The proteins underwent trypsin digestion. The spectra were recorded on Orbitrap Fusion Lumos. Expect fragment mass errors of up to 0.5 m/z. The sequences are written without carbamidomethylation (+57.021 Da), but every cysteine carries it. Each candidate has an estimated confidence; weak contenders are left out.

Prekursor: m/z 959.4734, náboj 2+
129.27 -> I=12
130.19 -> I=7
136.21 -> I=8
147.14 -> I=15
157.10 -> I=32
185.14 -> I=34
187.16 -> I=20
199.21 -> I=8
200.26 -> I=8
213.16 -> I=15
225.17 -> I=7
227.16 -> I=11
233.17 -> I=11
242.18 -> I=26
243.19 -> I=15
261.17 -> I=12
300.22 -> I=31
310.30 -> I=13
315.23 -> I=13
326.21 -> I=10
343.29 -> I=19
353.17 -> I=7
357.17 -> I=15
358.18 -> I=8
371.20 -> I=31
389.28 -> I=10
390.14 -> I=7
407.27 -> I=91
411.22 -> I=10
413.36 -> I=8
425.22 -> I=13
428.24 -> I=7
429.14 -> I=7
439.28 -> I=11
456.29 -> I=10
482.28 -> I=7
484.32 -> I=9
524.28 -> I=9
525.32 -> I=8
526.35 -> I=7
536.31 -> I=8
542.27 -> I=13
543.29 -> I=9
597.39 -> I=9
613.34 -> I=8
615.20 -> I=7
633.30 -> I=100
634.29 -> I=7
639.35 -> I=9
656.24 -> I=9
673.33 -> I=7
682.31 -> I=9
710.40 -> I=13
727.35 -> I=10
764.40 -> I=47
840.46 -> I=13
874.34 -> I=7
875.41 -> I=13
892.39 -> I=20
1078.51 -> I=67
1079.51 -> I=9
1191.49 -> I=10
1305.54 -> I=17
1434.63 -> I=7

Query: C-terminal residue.
Lysine, symbol K.

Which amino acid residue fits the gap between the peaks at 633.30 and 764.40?
Between the peaks lies a gap of 131.10, matching methionine (M), for which the residue mass is 131.04.

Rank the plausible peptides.
ALGELENIWQMPEPYK, 0.99

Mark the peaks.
[(633.30, "y5"), (407.27, "y3"), (1078.51, "y8"), (764.40, "y6"), (185.14, "b2"), (157.10, "a2"), (371.20, "b4"), (242.18, "b3"), (892.39, "y7"), (343.29, "a4"), (1305.54, "y10"), (147.14, "y1"), (310.30, "y2"), (840.46, "b8"), (710.40, "b7-NH3"), (875.41, "y7-NH3"), (727.35, "b7"), (1191.49, "y9"), (456.29, "a5"), (389.28, "y3-H2O"), (1079.51, "y8 isotope"), (484.32, "b5"), (136.21, "imm Y"), (613.34, "b6"), (536.31, "y4"), (353.17, "b4-H2O"), (225.17, "b3-NH3"), (874.34, "y7-H2O"), (634.29, "y5 isotope"), (1434.63, "y11"), (615.20, "y5-H2O")]

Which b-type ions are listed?
b2, b3, b4, b5, b6, b7 and b8.

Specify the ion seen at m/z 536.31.
Ion y4 is the peak at m/z 536.31: the last 4 residues (EPYK), charge 1+.

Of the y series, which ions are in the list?
y1, y2, y3, y4, y5, y6, y7, y8, y9, y10 and y11.